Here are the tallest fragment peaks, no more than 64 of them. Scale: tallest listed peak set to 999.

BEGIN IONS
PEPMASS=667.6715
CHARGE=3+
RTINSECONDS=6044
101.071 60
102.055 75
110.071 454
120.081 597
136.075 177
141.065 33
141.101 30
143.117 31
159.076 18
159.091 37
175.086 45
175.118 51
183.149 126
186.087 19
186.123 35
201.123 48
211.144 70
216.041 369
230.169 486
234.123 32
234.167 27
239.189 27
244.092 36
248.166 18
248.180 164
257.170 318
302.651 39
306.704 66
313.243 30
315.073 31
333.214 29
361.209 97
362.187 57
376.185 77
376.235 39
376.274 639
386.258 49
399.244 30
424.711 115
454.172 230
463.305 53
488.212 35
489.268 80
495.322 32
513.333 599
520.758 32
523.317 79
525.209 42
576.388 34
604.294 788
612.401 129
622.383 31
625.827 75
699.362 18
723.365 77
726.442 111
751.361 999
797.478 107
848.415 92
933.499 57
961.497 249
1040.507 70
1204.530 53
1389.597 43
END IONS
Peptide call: (tmt)-MQDFPIY(ph)ANVHK(tmt)
Confidence: firm
Modified residues: a TMT 6/10/11-plex tag on the N-terminus, phosphorylation on Y7 and a TMT 6/10/11-plex tag on K12; Mass error: -3.5 ppm; Intensity explained: 86%; Source protein: Arf-GAP with Rho-GAP domain, ANK repeat and PH domain-containing protein 2 (Arap2, Q8BZ05); Protein positions: 71-82; Observed mass: 1999.993 Da; Stretches of unproven order: none
What each peak is: 101.071: immonium Q | 110.071: immonium H | 120.081: immonium F | 136.075: immonium Y | 183.149: PI-CO internal | 186.087: AN internal | 211.144: PI internal | 216.041: immonium Y(ph) | 230.169: cleaved tag | 244.092: QD internal | 257.170: y2++ | 306.704: y3++ | 315.073: Y(ph)A internal | 333.214: a1 | 361.209: b1 | 376.274: y1 | 399.244: y5++ | 454.172: PIY(ph) internal | 488.212: QDFP internal | 489.268: b2 | 495.322: y2-H2O | 513.333: y2 | 520.758: y6++ | 525.209: PIY(ph)A internal | 604.294: b3 | 612.401: y3 | 625.827: y8++ | 699.362: y9++ | 723.365: a4 | 726.442: y4 | 751.361: b4 | 797.478: y5 | 848.415: b5 | 933.499: a6 | 961.497: b6 | 1040.507: y6 | 1204.530: b7 | 1389.597: b9

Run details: The sample was prepared from Mus musculus. The sample: method: TMT labelled, phosphopeptide enrichment, LC-MS/MS; extract: phosphotyrosine enrichment. Digestion enzyme: trypsin. The experiment used HCD for fragmentation.